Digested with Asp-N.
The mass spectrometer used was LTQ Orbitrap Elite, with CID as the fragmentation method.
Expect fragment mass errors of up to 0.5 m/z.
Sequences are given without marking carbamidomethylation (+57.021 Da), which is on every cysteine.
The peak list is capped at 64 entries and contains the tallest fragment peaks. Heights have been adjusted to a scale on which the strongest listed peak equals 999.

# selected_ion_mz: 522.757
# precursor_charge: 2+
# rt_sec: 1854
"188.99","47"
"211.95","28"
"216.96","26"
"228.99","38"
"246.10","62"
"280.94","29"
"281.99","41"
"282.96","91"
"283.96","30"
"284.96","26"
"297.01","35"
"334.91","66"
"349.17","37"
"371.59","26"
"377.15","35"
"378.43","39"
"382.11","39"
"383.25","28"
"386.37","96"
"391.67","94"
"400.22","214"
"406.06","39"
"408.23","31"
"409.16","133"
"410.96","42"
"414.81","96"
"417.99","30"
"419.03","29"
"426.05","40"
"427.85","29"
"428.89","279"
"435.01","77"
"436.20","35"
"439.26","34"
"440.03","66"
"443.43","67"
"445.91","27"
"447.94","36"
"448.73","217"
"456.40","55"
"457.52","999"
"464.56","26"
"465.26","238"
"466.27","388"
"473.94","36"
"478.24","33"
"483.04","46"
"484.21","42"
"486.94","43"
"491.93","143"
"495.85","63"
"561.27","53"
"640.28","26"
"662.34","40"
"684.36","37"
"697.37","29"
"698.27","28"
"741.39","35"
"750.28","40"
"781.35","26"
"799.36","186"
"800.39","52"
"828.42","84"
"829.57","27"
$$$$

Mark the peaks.
246.10 (y(2) +NL), 640.28 (y(5) +RTH), 741.39 (y(6) +T), 828.42 (y(7) +S), 414.81 (y(7)++), 465.26 (y(8)++ +T), 216.96 (b(2) +DT), 561.27 (b(5) +STR), 662.34 (b(6) +T), 799.36 (b(7) +H), 400.22 (b(7)++), 457.52 (b(8)++ +N), 466.27 (y(4)-H2O), 781.35 (b(7)-H2O), 188.99 (a(2)), 800.39 (b(7) M+1), 829.57 (y(7) M+1)

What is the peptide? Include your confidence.
1) DTSTRTHNL, 99%